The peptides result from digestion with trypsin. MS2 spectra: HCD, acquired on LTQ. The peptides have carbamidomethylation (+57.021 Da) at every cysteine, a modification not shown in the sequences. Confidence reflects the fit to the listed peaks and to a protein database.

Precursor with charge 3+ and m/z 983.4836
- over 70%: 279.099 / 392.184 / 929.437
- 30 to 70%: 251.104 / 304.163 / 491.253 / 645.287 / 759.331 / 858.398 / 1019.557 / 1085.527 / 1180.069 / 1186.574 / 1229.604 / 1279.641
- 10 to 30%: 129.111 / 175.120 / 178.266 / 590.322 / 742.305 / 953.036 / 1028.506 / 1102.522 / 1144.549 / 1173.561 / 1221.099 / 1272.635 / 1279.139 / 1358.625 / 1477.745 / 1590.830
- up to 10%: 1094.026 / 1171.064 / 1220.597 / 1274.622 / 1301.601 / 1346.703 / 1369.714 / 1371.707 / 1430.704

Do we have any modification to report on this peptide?
None.

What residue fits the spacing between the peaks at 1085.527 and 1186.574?
Gap: 101.047 | Match: threonine (T) | Residue mass: 101.048

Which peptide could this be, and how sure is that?
DYIVVATTRPETMLGDTGVAVNPEDER
Conf.: confident

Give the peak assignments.
175.12 -> y1, 304.16 -> y2, 645.29 -> y5, 759.33 -> y6, 858.40 -> y7, 929.44 -> y8, 1028.51 -> y9, 1085.53 -> y10, 1186.57 -> y11, 1301.60 -> y12, 1358.63 -> y13, 1094.03 -> y20^2, 1144.55 -> y21^2, 1180.07 -> y22^2, 1229.60 -> y23^2, 1279.14 -> y24^2, 279.10 -> b2, 392.18 -> b3, 491.25 -> b4, 590.32 -> b5, 1019.56 -> b9, 1346.70 -> b12, 1477.75 -> b13, 1590.83 -> b14, 742.31 -> y6-NH3, 1171.06 -> y22-H2O^2, 1220.60 -> y23-H2O^2, 1221.10 -> y23-NH3^2, 251.10 -> a2, 1279.64 -> y24^2 13C